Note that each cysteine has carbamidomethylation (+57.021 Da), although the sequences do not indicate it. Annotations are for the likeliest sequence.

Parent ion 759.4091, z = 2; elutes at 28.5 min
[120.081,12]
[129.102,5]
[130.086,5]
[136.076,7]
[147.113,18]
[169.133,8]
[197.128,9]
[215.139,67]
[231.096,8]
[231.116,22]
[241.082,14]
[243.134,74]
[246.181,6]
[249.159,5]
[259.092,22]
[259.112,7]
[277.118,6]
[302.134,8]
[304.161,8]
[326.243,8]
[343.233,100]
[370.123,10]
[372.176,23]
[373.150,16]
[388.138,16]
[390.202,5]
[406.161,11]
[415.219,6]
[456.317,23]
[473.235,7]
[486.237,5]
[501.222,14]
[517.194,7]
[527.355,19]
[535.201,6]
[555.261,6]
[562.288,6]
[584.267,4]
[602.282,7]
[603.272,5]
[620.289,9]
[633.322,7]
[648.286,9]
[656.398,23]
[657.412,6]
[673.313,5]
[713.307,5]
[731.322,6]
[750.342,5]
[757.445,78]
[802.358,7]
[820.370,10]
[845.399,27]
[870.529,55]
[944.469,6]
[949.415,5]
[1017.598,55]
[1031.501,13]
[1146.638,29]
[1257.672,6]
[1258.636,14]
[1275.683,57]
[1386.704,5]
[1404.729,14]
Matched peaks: 147.113 (y1) | 246.181 (y2) | 343.233 (y3) | 456.317 (y4) | 527.355 (y5) | 656.398 (y6) | 757.445 (y7) | 870.529 (y8) | 1017.598 (y9) | 1146.638 (y10) | 1275.683 (y11) | 1404.729 (y12) | 243.134 (b2) | 372.176 (b3) | 501.222 (b4) | 648.286 (b5) | 129.102 (y1-18) | 130.086 (y1-17) | 1257.672 (y11-18) | 1386.704 (y12-18) | 845.399 (b7-17) | 215.139 (a2) | 620.289 (a5) | 169.133 (internal-PV-28) | 197.128 (internal-PV) | 231.096 (internal-TE) | 241.082 (internal-EQ[Deamidated]-18) | 259.092 (internal-EQ[Deamidated]) | 277.118 (internal-EF) | 302.134 (internal-TEA) | 370.123 (internal-EQ[Deamidated]E-18) | 388.138 (internal-EQ[Deamidated]E) | 390.202 (internal-EFL) | 406.161 (internal-Q[Deamidated]EF) | 415.219 (internal-LTEA) | 535.201 (internal-EQ[Deamidated]EF) | 120.081 (imm(F))
Peptide call: IEQ[Deamidated]EFLTEALPVK
Reliability: 99%
PTMs: deamidation on Q3 | Elemental formula: C70H112N14O23 | Calculated monoisotopic mass: 1516.8025 Da | Matched intensity: 80% | Observed mass: 1516.804 Da | Order taken from the database: none

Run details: Material from Homo sapiens was analysed. The proteins underwent trypsin digestion. Fragmented by HCD.